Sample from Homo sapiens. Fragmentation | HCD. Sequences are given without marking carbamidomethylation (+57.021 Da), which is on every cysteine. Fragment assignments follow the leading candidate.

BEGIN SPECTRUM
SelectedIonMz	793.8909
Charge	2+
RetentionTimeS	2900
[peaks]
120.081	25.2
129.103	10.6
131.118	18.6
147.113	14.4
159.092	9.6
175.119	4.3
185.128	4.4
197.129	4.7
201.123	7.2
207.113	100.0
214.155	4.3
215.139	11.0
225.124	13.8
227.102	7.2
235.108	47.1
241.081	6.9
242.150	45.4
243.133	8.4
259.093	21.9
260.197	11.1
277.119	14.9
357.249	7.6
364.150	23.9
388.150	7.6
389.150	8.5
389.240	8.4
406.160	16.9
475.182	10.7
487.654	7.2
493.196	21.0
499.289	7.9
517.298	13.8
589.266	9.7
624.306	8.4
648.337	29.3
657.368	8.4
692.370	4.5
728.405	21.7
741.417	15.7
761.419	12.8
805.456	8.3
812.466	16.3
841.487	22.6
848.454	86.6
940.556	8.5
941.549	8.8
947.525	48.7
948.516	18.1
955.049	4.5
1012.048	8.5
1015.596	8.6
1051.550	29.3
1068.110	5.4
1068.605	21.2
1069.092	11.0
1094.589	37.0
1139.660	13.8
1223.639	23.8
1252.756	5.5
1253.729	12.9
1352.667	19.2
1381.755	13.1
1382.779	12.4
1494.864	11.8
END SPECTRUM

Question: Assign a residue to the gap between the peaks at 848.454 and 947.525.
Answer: Observed 99.071, residue mass 99.068, matched to valine (V).

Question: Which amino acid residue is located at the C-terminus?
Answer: Lysine, K.

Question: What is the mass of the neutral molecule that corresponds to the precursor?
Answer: In daltons, 1585.767, from (m/z − 1.00728) × 2.

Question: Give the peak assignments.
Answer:
* 147.113 = y_1
* 260.197 = y_2
* 389.240 = y_3
* 517.298 = y_4
* 648.337 = y_5
* 761.419 = y_6
* 848.454 = y_7
* 947.525 = y_8
* 1094.589 = y_9
* 1223.639 = y_10
* 1352.667 = y_11
* 235.108 = b_2
* 364.150 = b_3
* 493.196 = b_4
* 129.103 = y_1-H2O
* 499.289 = y_4-H2O
* 475.182 = b_4-H2O
* 207.113 = a_2
* 201.123 = int. SL
* 215.139 = int. EL-CO
* 225.124 = int. EL-H2O
* 241.081 = int. EE-H2O
* 243.133 = int. EL
* 259.093 = int. EE
* 277.119 = int. FE
* 388.150 = int. FEE-H2O
* 389.150 = int. MQE
* 406.160 = int. FEE
* 120.081 = imm. F

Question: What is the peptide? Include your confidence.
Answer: SFEEFVSLMQELK (99%)

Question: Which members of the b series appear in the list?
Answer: b2, b3 and b4.

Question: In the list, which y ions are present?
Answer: y1, y2, y3, y4, y5, y6, y7, y8, y9, y10 and y11.

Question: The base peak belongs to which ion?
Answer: m/z 207.113 is a_2: the first 2 residues (SF), charge 1+, minus CO.